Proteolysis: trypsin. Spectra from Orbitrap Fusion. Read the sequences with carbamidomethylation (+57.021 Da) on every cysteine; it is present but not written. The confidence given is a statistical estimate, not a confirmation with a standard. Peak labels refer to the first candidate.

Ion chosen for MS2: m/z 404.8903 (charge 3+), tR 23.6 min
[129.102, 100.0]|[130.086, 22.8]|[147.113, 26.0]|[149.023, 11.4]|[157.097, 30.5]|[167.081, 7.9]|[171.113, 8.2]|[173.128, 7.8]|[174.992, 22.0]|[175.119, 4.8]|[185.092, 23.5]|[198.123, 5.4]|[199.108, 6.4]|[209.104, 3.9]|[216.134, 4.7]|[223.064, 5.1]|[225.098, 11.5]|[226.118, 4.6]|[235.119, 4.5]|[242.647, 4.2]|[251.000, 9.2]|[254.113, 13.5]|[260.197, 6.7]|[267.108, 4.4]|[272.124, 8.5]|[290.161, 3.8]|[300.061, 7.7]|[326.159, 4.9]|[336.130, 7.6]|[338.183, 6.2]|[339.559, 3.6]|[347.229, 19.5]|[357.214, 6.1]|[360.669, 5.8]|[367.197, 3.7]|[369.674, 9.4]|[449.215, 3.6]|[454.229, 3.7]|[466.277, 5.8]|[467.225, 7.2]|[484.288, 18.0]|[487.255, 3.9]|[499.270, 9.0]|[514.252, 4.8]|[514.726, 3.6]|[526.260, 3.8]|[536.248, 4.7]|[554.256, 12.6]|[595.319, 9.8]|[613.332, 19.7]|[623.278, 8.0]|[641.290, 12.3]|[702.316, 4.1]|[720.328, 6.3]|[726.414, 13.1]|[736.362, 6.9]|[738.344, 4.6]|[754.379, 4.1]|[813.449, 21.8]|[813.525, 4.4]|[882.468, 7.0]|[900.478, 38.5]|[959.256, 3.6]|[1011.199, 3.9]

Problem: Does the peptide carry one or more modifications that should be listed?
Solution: Nope.

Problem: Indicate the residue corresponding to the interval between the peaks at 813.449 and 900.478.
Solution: That is a gap of 87.029, so it matches serine (S) (residue mass 87.032).

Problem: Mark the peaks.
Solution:
y1-H2O: 129.10
y1-NH3: 130.09
y1: 147.11
b3^2+: 157.10
b2-H2O: 198.12
b2-NH3: 199.11
b2: 216.13
y4^2+: 242.65
int. SPS-H2O: 254.11
y2: 260.20
int. SPS: 272.12
int. HSI: 338.18
y3: 347.23
y4-H2O: 466.28
int. SLEH: 467.23
y4: 484.29
b5: 487.26
y9^2+: 499.27
int. PSSLE: 514.25
y5-H2O: 595.32
y5: 613.33
y6: 726.41
y7: 813.45
y8-H2O: 882.47
y8: 900.48

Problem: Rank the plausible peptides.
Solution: KSPSSLEHSIK
ID confidence: almost certain